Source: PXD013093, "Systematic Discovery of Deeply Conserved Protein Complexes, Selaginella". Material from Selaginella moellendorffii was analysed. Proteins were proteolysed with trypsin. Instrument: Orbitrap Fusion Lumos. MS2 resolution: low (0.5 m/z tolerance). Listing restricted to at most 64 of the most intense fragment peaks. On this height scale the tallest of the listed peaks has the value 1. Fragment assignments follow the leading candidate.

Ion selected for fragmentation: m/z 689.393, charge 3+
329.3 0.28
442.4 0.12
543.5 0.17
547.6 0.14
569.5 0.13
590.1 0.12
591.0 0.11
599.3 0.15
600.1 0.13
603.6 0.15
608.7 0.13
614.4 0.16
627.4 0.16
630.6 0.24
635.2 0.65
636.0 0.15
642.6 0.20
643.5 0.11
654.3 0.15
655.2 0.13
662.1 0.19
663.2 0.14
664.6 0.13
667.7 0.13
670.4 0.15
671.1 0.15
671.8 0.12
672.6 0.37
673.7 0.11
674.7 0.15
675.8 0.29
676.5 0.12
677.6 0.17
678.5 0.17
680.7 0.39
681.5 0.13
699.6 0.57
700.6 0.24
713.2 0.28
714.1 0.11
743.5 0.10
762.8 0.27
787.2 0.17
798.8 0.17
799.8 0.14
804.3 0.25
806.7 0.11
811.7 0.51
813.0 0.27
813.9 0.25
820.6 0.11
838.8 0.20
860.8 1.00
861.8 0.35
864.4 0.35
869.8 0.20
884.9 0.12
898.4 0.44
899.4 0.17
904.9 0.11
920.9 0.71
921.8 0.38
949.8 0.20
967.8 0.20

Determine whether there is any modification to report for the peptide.
No.

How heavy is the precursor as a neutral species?
That works out to 2065.157 Da: (m/z − 1.00728) × 3.

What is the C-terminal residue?
R = arginine.

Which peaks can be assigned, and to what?
  329.3 y3+ +GPR
  442.4 y4+ +L
  642.6 y6+ +VT
  699.6 y7+ +G
  798.8 y8+ +V
  806.7 y16++
  635.2 b13++
  762.8 b16++ +VGV
  898.4 b19++ +TLG
  860.8 b18-H2O++
  543.5 y5+ or y11++
  869.8 y9+ or b18++
  643.5 y6+ isotope
  700.6 y7+ isotope

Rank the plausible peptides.
AALQAGIDKLTDAVGVTLGPR, almost certain

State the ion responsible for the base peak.
m/z 860.8, ion b18-H2O++, the first 18 residues (AALQAGIDKLTDAVGVTL), charge 2+ after loss of water.